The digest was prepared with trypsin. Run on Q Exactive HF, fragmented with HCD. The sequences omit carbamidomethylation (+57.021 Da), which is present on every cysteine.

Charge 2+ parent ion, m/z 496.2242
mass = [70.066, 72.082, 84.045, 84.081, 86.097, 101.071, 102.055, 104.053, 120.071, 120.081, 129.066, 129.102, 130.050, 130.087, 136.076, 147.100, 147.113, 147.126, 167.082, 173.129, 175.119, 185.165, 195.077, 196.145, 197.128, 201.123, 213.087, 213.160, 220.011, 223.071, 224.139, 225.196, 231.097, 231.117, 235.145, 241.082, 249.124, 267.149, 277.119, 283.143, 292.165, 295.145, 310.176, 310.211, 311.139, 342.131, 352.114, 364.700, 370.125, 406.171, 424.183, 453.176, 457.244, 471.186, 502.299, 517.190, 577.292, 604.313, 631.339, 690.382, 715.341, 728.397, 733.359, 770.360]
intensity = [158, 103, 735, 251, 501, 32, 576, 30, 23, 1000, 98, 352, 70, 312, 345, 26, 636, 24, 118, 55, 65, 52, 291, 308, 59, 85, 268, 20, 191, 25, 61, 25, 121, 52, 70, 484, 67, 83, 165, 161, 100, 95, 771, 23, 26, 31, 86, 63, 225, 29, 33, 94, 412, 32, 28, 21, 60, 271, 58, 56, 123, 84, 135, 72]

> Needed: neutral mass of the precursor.
By the relation M = (m/z − 1.00728) × 2, M is 990.434 Da.

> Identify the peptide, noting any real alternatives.
EEEFFYK, 99%

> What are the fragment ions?
147.113 = y1, 310.176 = y2, 457.244 = y3, 604.313 = y4, 733.359 = y5, 129.102 = y1-H2O, 130.087 = y1-NH3, 292.165 = y2-H2O, 715.341 = y5-H2O, 241.082 = b2-H2O, 370.125 = b3-H2O, 517.190 = b4-H2O, 102.055 = a1, 231.097 = a2, 249.124 = int. EF-CO, 267.149 = int. FF-CO, 277.119 = int. EF, 283.143 = int. FY-CO, 295.145 = int. FF, 311.139 = int. FY, 84.045 = immonium E-H2O, 84.081 = immonium K-NH3, 120.081 = immonium F, 136.076 = immonium Y

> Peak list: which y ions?
y1, y2, y3, y4 and y5.

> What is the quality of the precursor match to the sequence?
Error +0.4 ppm vs. calculated m/z 496.2240.

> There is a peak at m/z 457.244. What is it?
m/z 457.244 represents y3, namely the last 3 residues (FYK), charge 1+.

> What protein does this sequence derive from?
ATP synthase F1 subunit epsilon (Dmel\CG34423, E1JGT3), residues 56 to 62; the same sequence is also encoded elsewhere (other genes: 2).